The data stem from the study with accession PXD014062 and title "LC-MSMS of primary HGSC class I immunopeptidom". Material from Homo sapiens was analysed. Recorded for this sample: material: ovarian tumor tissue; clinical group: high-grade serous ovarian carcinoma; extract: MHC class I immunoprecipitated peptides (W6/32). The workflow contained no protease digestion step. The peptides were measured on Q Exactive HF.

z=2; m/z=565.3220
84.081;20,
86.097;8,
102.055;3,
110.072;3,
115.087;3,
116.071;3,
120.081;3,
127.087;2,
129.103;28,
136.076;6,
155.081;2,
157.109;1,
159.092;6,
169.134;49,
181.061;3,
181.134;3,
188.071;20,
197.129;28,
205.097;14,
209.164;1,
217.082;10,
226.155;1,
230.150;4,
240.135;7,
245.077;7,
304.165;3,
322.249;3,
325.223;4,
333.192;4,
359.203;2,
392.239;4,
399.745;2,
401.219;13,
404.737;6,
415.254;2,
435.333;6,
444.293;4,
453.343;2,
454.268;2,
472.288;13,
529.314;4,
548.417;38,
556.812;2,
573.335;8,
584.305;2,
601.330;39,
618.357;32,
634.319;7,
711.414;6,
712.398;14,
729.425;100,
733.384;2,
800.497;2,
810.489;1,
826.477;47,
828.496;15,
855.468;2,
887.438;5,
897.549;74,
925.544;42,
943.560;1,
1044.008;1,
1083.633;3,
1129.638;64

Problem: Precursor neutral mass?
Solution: First m/z − 1.00728, then × 2: 1128.629 Da.

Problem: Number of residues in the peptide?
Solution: Length: 9 residues.

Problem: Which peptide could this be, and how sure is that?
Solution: RTTIEKPVW
Certainty: very high
Alternative assignments: -

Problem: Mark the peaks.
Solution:
mz,ion
205.097,y1
304.165,y2
401.219,y3
529.314,y4
359.203,b3
472.288,b4
601.330,b5
729.425,b6
826.477,b7
925.544,b8
855.468,y7-NH3
584.305,b5-NH3
711.414,b6-H2O
712.398,b6-NH3
404.737,b7-H2O^2
444.293,a4
573.335,a5
897.549,a8
556.812,parent-NH3^2
1129.638,parent
325.223,int KPV
454.268,int EKPV
84.081,immonium K-NH3
86.097,immonium L/I
102.055,immonium E
159.092,immonium W